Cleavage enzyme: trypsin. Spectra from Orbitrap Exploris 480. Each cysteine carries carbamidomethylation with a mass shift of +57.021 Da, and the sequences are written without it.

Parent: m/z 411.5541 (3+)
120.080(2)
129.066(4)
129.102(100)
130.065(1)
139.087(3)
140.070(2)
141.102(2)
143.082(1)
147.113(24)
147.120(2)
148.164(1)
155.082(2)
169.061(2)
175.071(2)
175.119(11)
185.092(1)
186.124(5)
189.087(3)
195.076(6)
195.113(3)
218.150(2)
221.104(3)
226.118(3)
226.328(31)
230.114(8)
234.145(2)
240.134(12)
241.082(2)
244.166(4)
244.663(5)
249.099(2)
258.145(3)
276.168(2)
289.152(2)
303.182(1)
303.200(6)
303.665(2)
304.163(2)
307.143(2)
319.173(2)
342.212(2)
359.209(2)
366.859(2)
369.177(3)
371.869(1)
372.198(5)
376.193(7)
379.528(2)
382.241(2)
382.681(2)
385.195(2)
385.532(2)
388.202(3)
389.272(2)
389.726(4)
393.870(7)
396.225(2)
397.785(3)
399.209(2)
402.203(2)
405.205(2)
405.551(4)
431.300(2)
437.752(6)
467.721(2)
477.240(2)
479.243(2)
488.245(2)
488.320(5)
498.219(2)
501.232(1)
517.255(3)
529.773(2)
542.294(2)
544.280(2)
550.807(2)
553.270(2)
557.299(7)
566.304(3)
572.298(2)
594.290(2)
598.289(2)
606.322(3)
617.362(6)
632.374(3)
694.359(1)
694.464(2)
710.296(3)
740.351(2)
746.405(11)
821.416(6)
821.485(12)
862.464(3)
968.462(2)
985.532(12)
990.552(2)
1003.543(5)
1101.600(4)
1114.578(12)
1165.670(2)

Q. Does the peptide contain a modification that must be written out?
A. No modification to report.

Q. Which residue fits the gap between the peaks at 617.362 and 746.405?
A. With a residue mass of 129.043, glutamate (E) matches the gap of 129.043.

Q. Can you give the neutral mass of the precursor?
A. (m/z − 1.00728) × 3 = 1231.640 Da.

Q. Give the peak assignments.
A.
y1 +K 147.113
y3 +GV 303.200
y4 +K 431.300
y5 +G 488.320
y5(2+) 244.663
y6 +E 617.362
y7 +E 746.405
y8(2+) +K 437.752
y9 +E 1003.543
y10(2+) +Q 566.304
b2 +TQ 230.114
y1-18 129.102
y9-18 985.532
y10-17 1114.578
y10-18(2+) 557.299
b5-18 598.289
p-18(3+) 405.551
int GKGV 342.212

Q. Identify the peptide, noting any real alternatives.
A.
- TQEKEEGKGVK | 99%

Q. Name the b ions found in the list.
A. b2.

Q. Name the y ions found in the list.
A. y1, y3, y4, y5, y6, y7, y8, y9 and y10.